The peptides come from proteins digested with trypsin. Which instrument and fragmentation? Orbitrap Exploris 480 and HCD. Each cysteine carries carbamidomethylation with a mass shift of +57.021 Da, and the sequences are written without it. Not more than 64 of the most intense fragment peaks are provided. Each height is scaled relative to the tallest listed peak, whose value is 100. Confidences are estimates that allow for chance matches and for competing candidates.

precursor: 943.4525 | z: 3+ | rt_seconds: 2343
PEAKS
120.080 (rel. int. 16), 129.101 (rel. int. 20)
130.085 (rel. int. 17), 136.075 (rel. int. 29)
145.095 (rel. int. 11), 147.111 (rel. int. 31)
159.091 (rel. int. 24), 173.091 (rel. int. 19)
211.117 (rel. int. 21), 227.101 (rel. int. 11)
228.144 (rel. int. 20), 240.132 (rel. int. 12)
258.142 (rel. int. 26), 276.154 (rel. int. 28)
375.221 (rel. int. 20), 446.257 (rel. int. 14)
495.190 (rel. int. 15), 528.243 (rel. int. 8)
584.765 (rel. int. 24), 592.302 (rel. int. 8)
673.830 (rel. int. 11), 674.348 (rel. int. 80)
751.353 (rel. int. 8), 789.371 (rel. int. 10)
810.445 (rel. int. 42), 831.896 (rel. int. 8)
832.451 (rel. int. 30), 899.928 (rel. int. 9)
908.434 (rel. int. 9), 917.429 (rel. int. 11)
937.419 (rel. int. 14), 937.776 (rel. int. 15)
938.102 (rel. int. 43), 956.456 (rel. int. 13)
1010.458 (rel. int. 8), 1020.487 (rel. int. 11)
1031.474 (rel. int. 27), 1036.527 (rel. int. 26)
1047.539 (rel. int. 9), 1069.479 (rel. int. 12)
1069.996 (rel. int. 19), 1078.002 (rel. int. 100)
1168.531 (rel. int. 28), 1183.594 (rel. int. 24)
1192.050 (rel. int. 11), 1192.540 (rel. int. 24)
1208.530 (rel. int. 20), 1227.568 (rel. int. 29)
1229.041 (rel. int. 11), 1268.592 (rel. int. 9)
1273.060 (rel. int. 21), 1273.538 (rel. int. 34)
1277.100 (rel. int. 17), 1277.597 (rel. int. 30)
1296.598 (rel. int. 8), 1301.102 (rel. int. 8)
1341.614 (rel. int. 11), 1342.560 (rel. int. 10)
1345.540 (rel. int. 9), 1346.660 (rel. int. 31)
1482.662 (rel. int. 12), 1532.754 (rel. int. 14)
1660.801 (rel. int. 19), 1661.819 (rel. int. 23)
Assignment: ARPAALTEPEFYWQHNQDPMAVEK (prob. 0.99)
Molecular formula: C127H186N34O38S
Calculated monoisotopic mass: 2827.3388 Da
Explained intensity: 75%
Bonds covered: 15 of 23
Order not shown by the fragments: A1-R2, P3-E8, P9-E10, P19-M20
Assigned peaks: y1 at 147.111, y2 at 276.154, y3 at 375.221, y4 at 446.257, y6 at 674.348, y7 at 789.371, y8 at 917.429, y9 at 1031.474, y10 at 1168.531, y10++ at 584.765, y11 at 1296.598, y12 at 1482.662, y22++ at 1301.102, b2 at 228.144, b8 at 810.445, b10 at 1036.527, b11 at 1183.594, b11++ at 592.302, b12 at 1346.660, b12++ at 673.830, b13 at 1532.754, b14 at 1660.801, b16++ at 956.456, b17++ at 1020.487, b18++ at 1078.002, b20++ at 1192.050, b21++ at 1227.568, b22++ at 1277.100, b23++ at 1341.614, y1-H2O at 129.101, y1-NH3 at 130.085, y2-H2O at 258.142, y20-NH3++ at 1208.530, b2-NH3 at 211.117, b18-NH3++ at 1069.479, b22-NH3++ at 1268.592, precursor-NH3+++ at 937.776, int EP at 227.101, int PAA at 240.132, int HNQD at 495.190, int PMAVE at 528.243, Imm-F at 120.080, Imm-Y at 136.075, Imm-W at 159.091, b22++ isotope at 1277.597